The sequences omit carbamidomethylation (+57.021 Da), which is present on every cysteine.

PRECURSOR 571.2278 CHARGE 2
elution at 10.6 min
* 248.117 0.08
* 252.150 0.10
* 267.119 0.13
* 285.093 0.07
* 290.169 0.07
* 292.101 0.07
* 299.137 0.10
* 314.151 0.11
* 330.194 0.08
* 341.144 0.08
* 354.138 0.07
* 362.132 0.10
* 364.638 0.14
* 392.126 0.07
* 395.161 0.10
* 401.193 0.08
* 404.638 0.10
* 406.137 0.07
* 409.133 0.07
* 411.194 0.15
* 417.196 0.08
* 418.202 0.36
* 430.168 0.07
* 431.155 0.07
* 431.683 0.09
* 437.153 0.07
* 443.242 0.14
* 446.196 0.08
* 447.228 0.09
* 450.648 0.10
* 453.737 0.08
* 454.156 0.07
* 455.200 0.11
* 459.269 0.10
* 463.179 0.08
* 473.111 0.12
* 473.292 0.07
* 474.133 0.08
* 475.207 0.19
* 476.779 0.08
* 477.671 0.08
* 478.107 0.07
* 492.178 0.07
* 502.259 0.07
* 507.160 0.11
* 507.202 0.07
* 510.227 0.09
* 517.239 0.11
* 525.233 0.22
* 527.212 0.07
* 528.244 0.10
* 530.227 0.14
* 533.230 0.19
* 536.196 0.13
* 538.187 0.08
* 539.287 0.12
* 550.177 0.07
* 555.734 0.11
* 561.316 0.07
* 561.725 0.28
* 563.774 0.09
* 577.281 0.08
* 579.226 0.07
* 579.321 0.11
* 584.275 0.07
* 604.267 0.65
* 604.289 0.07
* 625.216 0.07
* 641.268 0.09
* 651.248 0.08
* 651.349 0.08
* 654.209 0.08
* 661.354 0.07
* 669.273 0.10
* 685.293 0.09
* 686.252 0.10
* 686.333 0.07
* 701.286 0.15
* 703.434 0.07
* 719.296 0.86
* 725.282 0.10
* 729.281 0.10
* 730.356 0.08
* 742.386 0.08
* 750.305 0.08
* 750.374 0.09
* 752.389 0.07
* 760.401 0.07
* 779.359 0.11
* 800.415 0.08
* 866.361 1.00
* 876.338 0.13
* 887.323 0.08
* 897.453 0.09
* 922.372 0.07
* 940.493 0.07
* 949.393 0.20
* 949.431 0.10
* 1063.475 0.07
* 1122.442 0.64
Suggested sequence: QM(ox)FDADQDR
Confidence in the match: strong, 90%
Chemical formula: C45H68N14O19S
Theoretical neutral mass: 1140.4506 Da
Intensity explained: 30%
Bond coverage: 6 of 8
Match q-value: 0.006
Measured neutral mass: 1140.441 Da
Labelled peaks: y4^2 267.119, y3 418.202, y8-CH4SO^2 475.207, y8^2 507.202, y4 533.230, y5 604.267, y6-H2O 701.286, y6 719.296, y7 866.361, y8-CH4SO 949.393

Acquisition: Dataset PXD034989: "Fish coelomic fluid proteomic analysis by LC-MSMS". Cleaved with trypsin. Mass spectrometer: timsTOF Pro.